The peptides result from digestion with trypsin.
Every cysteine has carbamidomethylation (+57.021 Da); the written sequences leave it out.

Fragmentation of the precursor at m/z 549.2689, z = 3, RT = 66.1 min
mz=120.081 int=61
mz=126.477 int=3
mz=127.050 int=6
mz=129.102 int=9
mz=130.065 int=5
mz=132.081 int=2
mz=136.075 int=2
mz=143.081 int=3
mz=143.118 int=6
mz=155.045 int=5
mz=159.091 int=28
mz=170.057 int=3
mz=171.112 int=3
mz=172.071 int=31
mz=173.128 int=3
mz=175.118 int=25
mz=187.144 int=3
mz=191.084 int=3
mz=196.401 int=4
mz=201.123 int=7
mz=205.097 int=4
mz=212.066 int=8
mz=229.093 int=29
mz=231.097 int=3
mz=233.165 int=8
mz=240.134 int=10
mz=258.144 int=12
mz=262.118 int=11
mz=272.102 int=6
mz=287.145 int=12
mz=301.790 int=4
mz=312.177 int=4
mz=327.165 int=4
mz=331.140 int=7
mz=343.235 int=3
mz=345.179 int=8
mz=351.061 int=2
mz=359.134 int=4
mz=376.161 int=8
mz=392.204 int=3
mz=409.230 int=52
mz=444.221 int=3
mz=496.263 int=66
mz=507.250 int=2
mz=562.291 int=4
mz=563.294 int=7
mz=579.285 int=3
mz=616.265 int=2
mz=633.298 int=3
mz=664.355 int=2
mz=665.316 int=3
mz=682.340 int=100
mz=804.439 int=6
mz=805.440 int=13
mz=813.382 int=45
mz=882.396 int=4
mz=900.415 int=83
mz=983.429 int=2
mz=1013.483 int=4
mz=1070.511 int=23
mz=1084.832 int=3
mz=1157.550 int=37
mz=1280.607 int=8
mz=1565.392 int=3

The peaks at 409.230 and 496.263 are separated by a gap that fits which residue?
A gap of 87.033 fits serine (S), residue mass 87.032.

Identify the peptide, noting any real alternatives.
NGGFLSGLSMWSPHR, confident, 99%

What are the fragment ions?
120.081 = immonium F, 143.118 = internal-GL-CO, 155.045 = b2-NH3, 159.091 = immonium W, 171.112 = internal-GL, 172.071 = b2, 173.128 = internal-LS-CO, 175.118 = y1, 201.123 = internal-LS, 205.097 = internal-GF, 212.066 = b3-NH3, 229.093 = b3, 240.134 = internal-LSG-H2O, 258.144 = internal-LSG, 262.118 = internal-GGF, 312.177 = y2, 359.134 = b4-NH3, 376.161 = b4, 392.204 = y3-NH3, 409.230 = y3, 496.263 = y4, 507.250 = y8^2, 616.265 = b7-NH3, 633.298 = b7, 665.316 = y5-NH3, 682.340 = y5, 813.382 = y6, 882.396 = y7-H2O, 900.415 = y7, 1070.511 = y9, 1157.550 = y10

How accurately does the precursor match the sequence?
The error is +1.1 ppm, given a calculated m/z of 549.2683.

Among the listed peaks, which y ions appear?
y1, y2, y3, y4, y5, y6, y7, y8, y9 and y10.

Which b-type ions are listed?
b2, b3, b4 and b7.